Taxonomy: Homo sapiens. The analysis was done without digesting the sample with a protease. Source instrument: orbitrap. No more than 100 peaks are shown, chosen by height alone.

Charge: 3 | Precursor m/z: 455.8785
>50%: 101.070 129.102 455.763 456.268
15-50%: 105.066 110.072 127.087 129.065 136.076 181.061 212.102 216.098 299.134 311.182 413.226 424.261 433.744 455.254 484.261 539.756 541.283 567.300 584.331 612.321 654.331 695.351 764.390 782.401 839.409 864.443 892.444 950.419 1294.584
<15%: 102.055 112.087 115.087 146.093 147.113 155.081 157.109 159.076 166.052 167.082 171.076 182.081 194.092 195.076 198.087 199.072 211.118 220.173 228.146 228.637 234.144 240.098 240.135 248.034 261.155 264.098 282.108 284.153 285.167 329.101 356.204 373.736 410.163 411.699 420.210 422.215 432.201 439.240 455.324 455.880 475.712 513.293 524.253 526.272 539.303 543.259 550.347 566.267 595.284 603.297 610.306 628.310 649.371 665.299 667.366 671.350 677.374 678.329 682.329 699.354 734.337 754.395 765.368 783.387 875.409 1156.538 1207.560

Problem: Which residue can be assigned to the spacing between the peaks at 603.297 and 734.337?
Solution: Between the peaks lies a gap of 131.040, matching methionine (M), for which the residue mass is 131.040.

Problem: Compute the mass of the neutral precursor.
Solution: Applying (m/z − 1.00728) × 3 yields 1364.614 Da.

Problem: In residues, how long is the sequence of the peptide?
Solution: 11 amino acid residues.

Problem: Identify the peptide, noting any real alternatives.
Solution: ASEKSEMQRHY [0.99]

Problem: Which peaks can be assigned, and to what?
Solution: 182.081 y1, 603.297 y4, 734.337 y5, 432.201 y6(2+), 950.419 y7, 475.712 y7(2+), 539.756 y8(2+), 1207.560 y9, 1294.584 y10, 159.076 b2, 524.253 b9(2+), 595.284 y9-H2O(2+), 455.880 parent(3+), 101.070 imm(Q), 102.055 imm(E), 110.072 imm(H), 112.087 imm(R-NH3), 136.076 imm(Y)

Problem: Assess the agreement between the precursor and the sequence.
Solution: Compared with the calculated m/z (455.8787), the error amounts to -0.5 ppm.

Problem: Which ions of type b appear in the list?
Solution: b2 and b9.

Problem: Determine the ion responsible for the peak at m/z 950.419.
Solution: Peak m/z 950.419 -> y7: the last 7 residues (SEMQRHY), charge 1+.